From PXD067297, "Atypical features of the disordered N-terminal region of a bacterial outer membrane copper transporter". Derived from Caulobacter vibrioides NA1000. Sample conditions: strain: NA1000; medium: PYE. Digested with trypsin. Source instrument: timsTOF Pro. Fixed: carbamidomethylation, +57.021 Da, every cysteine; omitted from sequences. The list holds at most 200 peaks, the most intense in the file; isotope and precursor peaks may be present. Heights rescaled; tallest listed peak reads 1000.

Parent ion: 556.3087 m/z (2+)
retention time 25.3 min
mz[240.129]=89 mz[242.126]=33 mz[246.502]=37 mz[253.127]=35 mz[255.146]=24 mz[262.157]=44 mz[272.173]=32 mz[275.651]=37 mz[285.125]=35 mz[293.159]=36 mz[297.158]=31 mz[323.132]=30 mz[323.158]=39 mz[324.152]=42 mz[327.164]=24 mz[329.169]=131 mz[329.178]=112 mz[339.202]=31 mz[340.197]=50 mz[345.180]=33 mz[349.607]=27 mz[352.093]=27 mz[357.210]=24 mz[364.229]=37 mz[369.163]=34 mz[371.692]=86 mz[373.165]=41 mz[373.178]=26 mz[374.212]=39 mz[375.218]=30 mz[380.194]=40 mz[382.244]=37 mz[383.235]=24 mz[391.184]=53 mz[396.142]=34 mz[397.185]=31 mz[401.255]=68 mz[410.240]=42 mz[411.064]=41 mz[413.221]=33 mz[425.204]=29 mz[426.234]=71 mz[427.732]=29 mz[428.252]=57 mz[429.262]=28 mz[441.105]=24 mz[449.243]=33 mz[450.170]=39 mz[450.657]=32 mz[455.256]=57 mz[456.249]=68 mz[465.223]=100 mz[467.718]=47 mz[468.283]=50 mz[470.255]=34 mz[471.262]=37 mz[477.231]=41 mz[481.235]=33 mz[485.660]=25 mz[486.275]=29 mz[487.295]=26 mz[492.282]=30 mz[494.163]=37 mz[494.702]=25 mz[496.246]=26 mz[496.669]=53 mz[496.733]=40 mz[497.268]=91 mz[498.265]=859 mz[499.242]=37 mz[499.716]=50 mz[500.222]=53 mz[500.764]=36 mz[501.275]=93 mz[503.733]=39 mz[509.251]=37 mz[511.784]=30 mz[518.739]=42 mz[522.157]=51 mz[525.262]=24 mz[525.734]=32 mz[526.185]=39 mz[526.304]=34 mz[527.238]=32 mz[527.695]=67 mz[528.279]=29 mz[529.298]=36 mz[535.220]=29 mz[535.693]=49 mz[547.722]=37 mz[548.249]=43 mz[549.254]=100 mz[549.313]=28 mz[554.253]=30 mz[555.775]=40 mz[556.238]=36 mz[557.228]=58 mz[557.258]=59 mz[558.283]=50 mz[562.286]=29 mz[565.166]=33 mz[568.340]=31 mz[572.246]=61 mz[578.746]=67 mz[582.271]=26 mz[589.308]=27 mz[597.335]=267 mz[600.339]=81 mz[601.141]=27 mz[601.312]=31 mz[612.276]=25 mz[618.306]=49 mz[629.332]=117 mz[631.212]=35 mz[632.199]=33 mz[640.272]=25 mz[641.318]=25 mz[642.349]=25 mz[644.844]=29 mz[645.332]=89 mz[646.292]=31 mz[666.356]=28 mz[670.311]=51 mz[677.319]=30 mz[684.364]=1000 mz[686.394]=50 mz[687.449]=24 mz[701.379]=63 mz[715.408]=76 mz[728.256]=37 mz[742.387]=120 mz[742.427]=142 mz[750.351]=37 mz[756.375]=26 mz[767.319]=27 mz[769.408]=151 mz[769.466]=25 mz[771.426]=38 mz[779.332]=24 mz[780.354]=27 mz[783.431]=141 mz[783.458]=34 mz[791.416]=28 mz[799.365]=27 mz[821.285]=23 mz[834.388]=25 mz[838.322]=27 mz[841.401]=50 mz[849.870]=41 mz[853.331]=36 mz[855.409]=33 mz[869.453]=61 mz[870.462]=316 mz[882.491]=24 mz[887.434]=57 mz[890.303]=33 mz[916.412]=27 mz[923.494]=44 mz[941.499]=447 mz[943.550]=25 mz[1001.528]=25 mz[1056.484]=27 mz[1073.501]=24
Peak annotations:
- 272.17: y2
- 498.27: y4
- 597.34: y5
- 684.36: y6
- 783.43: y7
- 870.46: y8
- 941.50: y9
- 471.26: y9++
- 329.18: b4
- 428.25: b5
- 255.15: y2-NH3
- 481.24: y4-NH3
- 666.36: y6-H2O
- 923.49: y9-H2O
- 511.78: y10-H2O++
- 410.24: b5-H2O
- 497.27: b6-H2O
- 324.15: int. PEP
- 357.21: int. VASV
Possible identities:
  AVASVSVPEPR, probability 0.99
Modified residues: none
Chemical formula: C48H82N14O16
Calculated mass: 1110.6033 Da
Precursor error: -0.4 ppm
Share of listed intensity explained: 37%
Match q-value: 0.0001
Observed mass: 1110.603 Da
Order not shown by the fragments: A1-V2, P8-E9, P10-R11